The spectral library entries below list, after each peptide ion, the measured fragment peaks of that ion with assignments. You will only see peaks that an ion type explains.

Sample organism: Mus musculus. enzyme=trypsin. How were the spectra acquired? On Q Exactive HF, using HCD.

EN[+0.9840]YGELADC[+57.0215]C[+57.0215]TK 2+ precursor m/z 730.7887
x=147.113 | relInt=6 | ann=y1 / x=187.072 | relInt=28 | ann=int(GE) / x=221.092 | relInt=2 | ann=int(YG) / x=227.067 | relInt=18 | ann=b2-H2O
x=245.077 | relInt=9 | ann=b2 / x=248.161 | relInt=7 | ann=y2 / x=251.103 | relInt=13 | ann=int(N[+0.9840]Y-CO) / x=276.066 | relInt=3 | ann=int(DC[+57.0215])
x=279.098 | relInt=4 | ann=int(N[+0.9840]Y) / x=300.155 | relInt=11 | ann=int(GEL) / x=321.069 | relInt=3 | ann=int(C[+57.0215]C[+57.0215]) / x=336.120 | relInt=3 | ann=int(N[+0.9840]YG)
x=347.102 | relInt=4 | ann=int(ADC[+57.0215]) / x=350.136 | relInt=7 | ann=int(YGE) / x=380.146 | relInt=10 | ann=a3 / x=390.130 | relInt=22 | ann=b3-H2O
x=408.141 | relInt=4 | ann=b3 / x=408.191 | relInt=19 | ann=y3 / x=422.117 | relInt=3 | ann=int(C[+57.0215]C[+57.0215]T) / x=437.167 | relInt=3 | ann=a4
x=447.152 | relInt=39 | ann=b4-H2O / x=465.162 | relInt=6 | ann=b4 / x=568.223 | relInt=47 | ann=y4 / x=576.195 | relInt=30 | ann=b5-H2O
x=683.249 | relInt=55 | ann=y5 / x=689.279 | relInt=6 | ann=b6-H2O / x=754.287 | relInt=100 | ann=y6 / x=849.359 | relInt=2 | ann=y7-H2O
x=867.372 | relInt=85 | ann=y7 / x=978.404 | relInt=5 | ann=y8-H2O / x=996.415 | relInt=22 | ann=y8 / x=1035.428 | relInt=7 | ann=y9-H2O
x=1053.436 | relInt=78 | ann=y9 / x=1216.499 | relInt=5 | ann=y10
Chance of being right: 98%

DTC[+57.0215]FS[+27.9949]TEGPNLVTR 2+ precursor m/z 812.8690
x=175.119 | relInt=8 | ann=y1 / x=189.087 | relInt=6 | ann=a2 / x=199.071 | relInt=7 | ann=b2-H2O / x=212.104 | relInt=1 | ann=int(PN)
x=217.082 | relInt=7 | ann=b2 / x=259.141 | relInt=2 | ann=y2-NH3 / x=262.086 | relInt=3 | ann=int(TC[+57.0215]) / x=276.167 | relInt=20 | ann=y2
x=280.112 | relInt=19 | ann=int(C[+57.0215]F-CO) / x=308.107 | relInt=10 | ann=int(C[+57.0215]F) / x=325.187 | relInt=1 | ann=int(PNL) / x=359.102 | relInt=33 | ann=b3-H2O
x=375.235 | relInt=18 | ann=y3 / x=377.110 | relInt=17 | ann=b3 / x=423.133 | relInt=5 | ann=int(C[+57.0215]FS[+27.9949]) / x=488.322 | relInt=5 | ann=y4
x=496.185 | relInt=2 | ann=a4 / x=524.181 | relInt=4 | ann=b4 / x=602.364 | relInt=1 | ann=y5 / x=682.390 | relInt=2 | ann=y6-NH3
x=695.826 | relInt=1 | ann=y12-H2O 2+ / x=696.324 | relInt=2 | ann=y12-NH3 2+ / x=699.416 | relInt=37 | ann=y6 / x=739.413 | relInt=3 | ann=y7-NH3
x=756.437 | relInt=100 | ann=y7 / x=867.465 | relInt=4 | ann=y8-H2O / x=885.480 | relInt=28 | ann=y8 / x=926.322 | relInt=1 | ann=b8
x=986.528 | relInt=28 | ann=y9 / x=1083.543 | relInt=12 | ann=y10-H2O / x=1101.555 | relInt=71 | ann=y10 / x=1231.599 | relInt=2 | ann=y11-NH3
x=1248.623 | relInt=42 | ann=y11 / x=1408.651 | relInt=5 | ann=y12
Chance of being right: 90%

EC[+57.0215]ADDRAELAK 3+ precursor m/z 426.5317
x=147.113 | relInt=79 | ann=y1 / x=200.140 | relInt=8 | ann=y2-H2O / x=201.124 | relInt=6 | ann=y2-NH3 / x=218.150 | relInt=33 | ann=y2
x=272.070 | relInt=65 | ann=b2-H2O / x=331.234 | relInt=17 | ann=y3 / x=343.107 | relInt=7 | ann=b3-H2O / x=344.211 | relInt=18 | ann=y6 2+
x=383.517 | relInt=4 | ann=y10 3+ / x=401.725 | relInt=100 | ann=y7 2+ / x=458.201 | relInt=4 | ann=int(ADDR) / x=459.238 | relInt=60 | ann=y8 2+
x=472.214 | relInt=13 | ann=int(DRAE) / x=494.757 | relInt=95 | ann=y9 2+ / x=566.259 | relInt=10 | ann=y10-NH3 2+ / x=574.773 | relInt=10 | ann=y10 2+
x=801.292 | relInt=4 | ann=b7-NH3 / x=818.313 | relInt=7 | ann=b7 / x=929.347 | relInt=7 | ann=b8-H2O
Chance of being right: 99%